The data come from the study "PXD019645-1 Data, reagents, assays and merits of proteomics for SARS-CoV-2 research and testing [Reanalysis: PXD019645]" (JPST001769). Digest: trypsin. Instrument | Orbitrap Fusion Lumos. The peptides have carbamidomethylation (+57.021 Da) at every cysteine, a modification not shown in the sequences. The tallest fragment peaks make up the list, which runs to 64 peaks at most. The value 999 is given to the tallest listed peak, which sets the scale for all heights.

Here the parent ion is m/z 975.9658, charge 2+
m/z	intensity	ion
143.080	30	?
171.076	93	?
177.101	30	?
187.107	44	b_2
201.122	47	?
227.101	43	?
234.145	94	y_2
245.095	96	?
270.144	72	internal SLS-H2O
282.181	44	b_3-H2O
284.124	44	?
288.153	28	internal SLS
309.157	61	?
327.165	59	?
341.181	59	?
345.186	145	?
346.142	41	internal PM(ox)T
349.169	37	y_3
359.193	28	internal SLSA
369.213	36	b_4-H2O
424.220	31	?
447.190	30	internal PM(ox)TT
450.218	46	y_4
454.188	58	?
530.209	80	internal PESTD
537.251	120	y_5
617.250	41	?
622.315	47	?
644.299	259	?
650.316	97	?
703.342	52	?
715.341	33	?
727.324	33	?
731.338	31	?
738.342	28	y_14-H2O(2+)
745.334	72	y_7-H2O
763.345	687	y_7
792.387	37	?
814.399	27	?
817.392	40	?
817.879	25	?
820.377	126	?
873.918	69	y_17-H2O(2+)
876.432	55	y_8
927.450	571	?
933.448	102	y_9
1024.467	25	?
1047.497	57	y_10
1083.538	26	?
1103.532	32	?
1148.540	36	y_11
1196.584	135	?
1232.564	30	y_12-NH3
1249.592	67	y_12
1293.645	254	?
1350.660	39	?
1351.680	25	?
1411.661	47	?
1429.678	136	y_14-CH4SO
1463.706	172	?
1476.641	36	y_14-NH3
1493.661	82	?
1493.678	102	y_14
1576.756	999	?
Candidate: VSLSAPM(ox)TTNGLPESTDSK - 0.99
Modifications: oxidation on M7; Chemical formula: C80H135N21O33S; Precursor error: -4.2 ppm; Matched intensity: 35%; Cleavages seen: 12 of 18; Measured neutral mass: 1949.917 Da; Order not shown by the fragments: V1-S2, L3-A5, P6-M7, P13-E14, S18-K19